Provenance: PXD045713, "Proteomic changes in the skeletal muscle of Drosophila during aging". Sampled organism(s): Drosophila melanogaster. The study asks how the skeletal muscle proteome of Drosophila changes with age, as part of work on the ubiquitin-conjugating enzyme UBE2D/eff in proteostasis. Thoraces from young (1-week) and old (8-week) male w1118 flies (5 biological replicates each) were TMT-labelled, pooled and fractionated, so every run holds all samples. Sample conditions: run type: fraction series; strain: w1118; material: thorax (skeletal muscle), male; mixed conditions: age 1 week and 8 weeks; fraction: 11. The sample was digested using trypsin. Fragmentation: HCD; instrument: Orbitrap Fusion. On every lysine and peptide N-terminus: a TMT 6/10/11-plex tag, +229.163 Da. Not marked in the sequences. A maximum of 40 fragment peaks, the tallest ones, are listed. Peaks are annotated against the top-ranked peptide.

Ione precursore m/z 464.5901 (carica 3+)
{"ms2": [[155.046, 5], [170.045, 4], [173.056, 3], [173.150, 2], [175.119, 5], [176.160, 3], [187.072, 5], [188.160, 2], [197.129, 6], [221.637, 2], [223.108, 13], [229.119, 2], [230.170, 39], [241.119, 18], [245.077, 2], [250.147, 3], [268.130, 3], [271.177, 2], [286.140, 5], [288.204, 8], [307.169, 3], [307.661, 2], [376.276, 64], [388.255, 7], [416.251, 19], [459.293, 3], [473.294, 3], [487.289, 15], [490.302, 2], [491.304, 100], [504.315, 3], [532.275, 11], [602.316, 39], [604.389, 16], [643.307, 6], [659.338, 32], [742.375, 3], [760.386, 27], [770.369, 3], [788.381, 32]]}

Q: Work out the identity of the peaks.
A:
376.28 → y1 +K
491.30 → y2 +D
604.39 → y3 +I
416.25 → b1 +W
487.29 → b2 +A
602.32 → b3 +D
659.34 → b4 +G
788.38 → b5 +E
473.29 → y2-18
770.37 → b5-18
388.26 → a1
459.29 → a2
760.39 → a5
173.06 → int DG
187.07 → int AD
229.12 → int ID
230.17 → cleaved tag

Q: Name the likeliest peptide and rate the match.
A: WADGEIDK
How sure: high, 99%